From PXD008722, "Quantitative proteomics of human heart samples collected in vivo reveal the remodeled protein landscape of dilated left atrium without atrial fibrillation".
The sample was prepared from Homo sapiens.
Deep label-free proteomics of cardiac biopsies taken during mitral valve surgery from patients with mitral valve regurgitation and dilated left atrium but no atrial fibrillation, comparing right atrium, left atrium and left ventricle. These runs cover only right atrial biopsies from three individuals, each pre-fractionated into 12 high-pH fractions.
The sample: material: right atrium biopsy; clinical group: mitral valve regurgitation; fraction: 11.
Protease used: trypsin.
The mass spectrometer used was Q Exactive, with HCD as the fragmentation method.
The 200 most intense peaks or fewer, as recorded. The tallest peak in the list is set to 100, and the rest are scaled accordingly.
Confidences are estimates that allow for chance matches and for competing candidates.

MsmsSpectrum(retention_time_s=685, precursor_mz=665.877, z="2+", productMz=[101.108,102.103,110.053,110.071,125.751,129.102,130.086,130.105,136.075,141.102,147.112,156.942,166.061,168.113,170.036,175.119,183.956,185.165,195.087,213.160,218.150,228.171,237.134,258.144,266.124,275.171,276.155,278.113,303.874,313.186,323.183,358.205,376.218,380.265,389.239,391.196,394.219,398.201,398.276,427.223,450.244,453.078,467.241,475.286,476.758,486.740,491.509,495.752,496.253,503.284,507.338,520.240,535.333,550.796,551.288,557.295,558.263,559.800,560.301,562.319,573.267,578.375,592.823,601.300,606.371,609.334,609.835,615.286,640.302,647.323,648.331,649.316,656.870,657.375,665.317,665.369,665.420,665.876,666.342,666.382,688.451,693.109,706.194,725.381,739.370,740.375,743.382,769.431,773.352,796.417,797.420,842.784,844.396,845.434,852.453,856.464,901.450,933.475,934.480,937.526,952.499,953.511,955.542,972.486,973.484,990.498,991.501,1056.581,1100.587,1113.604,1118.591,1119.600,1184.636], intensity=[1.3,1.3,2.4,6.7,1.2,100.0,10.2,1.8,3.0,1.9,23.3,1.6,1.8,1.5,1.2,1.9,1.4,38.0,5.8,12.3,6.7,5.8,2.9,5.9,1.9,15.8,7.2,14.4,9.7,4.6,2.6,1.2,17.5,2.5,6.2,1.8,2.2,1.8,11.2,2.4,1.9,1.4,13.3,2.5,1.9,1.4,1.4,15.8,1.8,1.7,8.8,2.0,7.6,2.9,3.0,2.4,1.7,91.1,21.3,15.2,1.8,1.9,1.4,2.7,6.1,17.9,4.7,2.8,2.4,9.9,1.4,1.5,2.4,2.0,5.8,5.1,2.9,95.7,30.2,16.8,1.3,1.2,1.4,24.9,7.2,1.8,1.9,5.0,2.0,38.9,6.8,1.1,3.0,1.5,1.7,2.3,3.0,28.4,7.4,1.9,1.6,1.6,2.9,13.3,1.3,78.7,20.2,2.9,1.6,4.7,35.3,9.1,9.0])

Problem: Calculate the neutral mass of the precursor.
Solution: A neutral mass of 1329.739 Da follows from (m/z − 1.00728) × 2.

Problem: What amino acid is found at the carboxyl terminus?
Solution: K = lysine.

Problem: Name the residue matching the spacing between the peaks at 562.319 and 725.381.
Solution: Gap: 163.062 | Match: tyrosine (Y) | Residue mass: 163.063

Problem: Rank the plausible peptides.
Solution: LVKGHAYSVTGAK
ID confidence: very strong, 99%
Close rivals: -

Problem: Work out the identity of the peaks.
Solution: y1-H2O+ at 129.102 | prec++ at 665.876 | y11++ at 559.800 | y10+ at 990.498 | y8+ at 796.417 | a2+ at 185.165 | y11+ at 1118.591 | y9+ at 933.475 | y7+ at 725.381 | y1+ at 147.112 | y11++ isotope at 560.301 | y10+ isotope at 991.501 | y12++ at 609.334 | y4+ at 376.218 | prec++ isotope at 666.382 | y3+ at 275.171 | y10++ at 495.752 | y6+ at 562.319 | y10-H2O+ at 972.486 | y9++ at 467.241 | b2+ at 213.160 | b4+ at 398.276 | y1-NH3+ at 130.086 | y11+ isotope at 1119.600 | b12+ at 1184.636 | a5+ at 507.338 | b5+ at 535.333 | y9+ isotope at 934.480 | y8+ isotope at 797.420 | immonium H at 110.071 | y2+ at 218.150 | b6+ at 606.371 | y3-NH3+ at 258.144 | internal GH at 195.087 | internal VK at 228.171 | b7+ at 769.431 | y12++ isotope at 609.835 | b11+ at 1113.604 | immonium Y at 136.075 | y11-NH3++ at 551.288 | b9+ at 955.542 | y11-H2O++ at 550.796 | b10+ at 1056.581 | internal KGH at 323.183 | b4-H2O+ at 380.265 | y5+ at 475.286 | prec-H2O++ at 656.870 | b8+ at 856.464 | internal KGHA at 394.219 | prec-H2O++ isotope at 657.375 | b9-H2O+ at 937.526 | internal GHA at 266.124 | a6+ at 578.375 | y10++ isotope at 496.253 | y1-H2O+ isotope at 130.105 | y11-H2O+ at 1100.587 | b12++ at 592.823 | immonium K at 101.108 | y10-H2O+ isotope at 973.484 | y4-H2O+ at 358.205

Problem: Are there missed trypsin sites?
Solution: Number missed: 1, directly after K3.